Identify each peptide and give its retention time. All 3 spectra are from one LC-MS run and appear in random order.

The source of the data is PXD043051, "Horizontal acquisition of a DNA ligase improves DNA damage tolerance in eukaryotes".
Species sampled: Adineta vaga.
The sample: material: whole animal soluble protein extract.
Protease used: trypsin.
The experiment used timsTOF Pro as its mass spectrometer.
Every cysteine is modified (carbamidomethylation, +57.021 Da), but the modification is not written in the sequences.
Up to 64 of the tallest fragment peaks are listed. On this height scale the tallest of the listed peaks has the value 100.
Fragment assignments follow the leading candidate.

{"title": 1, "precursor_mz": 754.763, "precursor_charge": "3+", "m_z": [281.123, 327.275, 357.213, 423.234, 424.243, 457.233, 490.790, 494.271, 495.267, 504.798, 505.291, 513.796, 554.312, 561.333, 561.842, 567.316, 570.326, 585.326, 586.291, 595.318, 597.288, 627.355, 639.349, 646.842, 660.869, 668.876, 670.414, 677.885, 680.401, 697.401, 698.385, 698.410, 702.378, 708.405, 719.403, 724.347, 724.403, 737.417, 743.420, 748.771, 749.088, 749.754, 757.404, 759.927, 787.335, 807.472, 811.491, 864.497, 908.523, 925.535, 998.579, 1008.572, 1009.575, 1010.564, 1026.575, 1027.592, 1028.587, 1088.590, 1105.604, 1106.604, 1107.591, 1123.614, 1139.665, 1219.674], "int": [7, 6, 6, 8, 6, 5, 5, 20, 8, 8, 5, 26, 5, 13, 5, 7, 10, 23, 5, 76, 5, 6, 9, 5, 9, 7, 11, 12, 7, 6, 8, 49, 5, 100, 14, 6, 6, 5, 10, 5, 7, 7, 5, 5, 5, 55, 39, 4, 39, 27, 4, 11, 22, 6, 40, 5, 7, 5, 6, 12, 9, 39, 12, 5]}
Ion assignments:
423.23	y3
494.27	y4
595.32	y5
708.41	y6
807.47	y7
908.52	y8
1009.58	y9
505.29	y9^2
1123.61	y10
357.21	b3
585.33	b5
698.41	b6
811.49	b7
925.54	b8
1026.58	b9
513.80	b9^2
1139.67	b10
627.36	b11^2
677.89	b12^2
1105.60	y10-H2O
1219.67	y11-NH3
660.87	y12-NH3^2
567.32	b5-H2O
680.40	b6-H2O
1008.57	b9-H2O
504.80	b9-H2O^2
561.33	b10-H2O^2
668.88	b12-H2O^2
719.40	b13-H2O^2
670.41	a6
748.77	precursor-H2O^3
749.09	precursor-NH3^3
Best hit: KLDDLIINTLNTTVLTATFR - very high
Recorded at 95.9 min

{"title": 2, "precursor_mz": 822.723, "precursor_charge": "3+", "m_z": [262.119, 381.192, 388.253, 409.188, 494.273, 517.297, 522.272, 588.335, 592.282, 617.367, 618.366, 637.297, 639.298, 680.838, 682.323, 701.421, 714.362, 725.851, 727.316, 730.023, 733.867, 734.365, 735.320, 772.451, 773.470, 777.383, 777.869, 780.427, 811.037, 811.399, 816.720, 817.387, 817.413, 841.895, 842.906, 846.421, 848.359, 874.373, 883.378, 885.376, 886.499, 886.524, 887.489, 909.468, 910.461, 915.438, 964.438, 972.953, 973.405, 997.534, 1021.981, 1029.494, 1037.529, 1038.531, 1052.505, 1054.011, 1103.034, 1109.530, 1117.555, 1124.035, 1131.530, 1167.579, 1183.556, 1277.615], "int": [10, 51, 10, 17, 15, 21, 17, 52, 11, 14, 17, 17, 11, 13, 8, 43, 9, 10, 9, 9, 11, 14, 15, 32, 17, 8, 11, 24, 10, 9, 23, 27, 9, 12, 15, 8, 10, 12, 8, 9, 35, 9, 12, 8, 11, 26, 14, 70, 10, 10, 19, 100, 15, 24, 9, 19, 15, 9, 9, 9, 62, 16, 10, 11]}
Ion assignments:
388.25	y3
517.30	y4
588.34	y5
701.42	y6
772.45	y7
886.50	y8
733.87	y13^2
777.38	y14^2
841.90	y15^2
915.44	y16^2
972.95	y17^2
1029.49	y18^2
1103.03	y19^2
1131.53	y20^2
262.12	b3
409.19	b4
522.27	b5
637.30	b6
883.38	b16^2
997.53	y9-NH3
964.44	y17-NH3^2
874.37	b16-H2O^2
381.19	a4
494.27	a5
816.72	precursor-H2O^3
734.37	y13^2 isotope
Best hit: GFGFIDFESHEDAQNAIAELQK - very high
Recorded at 80.2 min

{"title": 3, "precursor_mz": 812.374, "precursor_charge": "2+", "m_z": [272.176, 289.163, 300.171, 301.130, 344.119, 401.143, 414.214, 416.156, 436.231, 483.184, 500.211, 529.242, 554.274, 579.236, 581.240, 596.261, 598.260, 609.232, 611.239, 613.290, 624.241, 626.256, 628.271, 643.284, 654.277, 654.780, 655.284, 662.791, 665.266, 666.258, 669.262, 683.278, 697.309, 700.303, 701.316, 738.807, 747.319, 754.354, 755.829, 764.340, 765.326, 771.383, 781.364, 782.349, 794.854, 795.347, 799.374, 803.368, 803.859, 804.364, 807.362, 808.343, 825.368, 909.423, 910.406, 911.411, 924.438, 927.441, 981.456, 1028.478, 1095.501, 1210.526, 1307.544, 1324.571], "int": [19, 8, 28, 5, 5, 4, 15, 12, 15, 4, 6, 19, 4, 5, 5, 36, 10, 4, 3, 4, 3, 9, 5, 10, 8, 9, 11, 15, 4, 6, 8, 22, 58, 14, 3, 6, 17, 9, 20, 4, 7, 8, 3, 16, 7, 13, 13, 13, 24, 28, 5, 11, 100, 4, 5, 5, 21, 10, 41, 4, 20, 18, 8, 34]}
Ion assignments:
289.16	y2
436.23	y3
596.26	y4
697.31	y5
825.37	y6
924.44	y7
981.46	y8
1095.50	y9
1210.53	y10
1324.57	y11
662.79	y11^2
755.83	y12^2
300.17	b2
414.21	b3
529.24	b4
643.28	b5
700.30	b6
799.37	b7
927.44	b8
1028.48	b9
579.24	y4-NH3
807.36	y6-H2O
808.34	y6-NH3
1307.54	y11-NH3
654.28	y11-NH3^2
747.32	y12-NH3^2
626.26	b5-NH3
683.28	b6-NH3
781.36	b7-H2O
782.35	b7-NH3
909.42	b8-H2O
910.41	b8-NH3
272.18	a2
771.38	a7
803.37	precursor-H2O^2
803.86	precursor-NH3^2
301.13	int. WN
344.12	int. NDN
401.14	int. NDNG
416.16	int. WND
654.78	y11-NH3^2 isotope
655.28	y11-NH3^2 2nd isotope
804.36	precursor-NH3^2 isotope
911.41	b8-NH3 isotope
Best hit: LWNDNGVQTCFNR - very high
Recorded at 46.7 min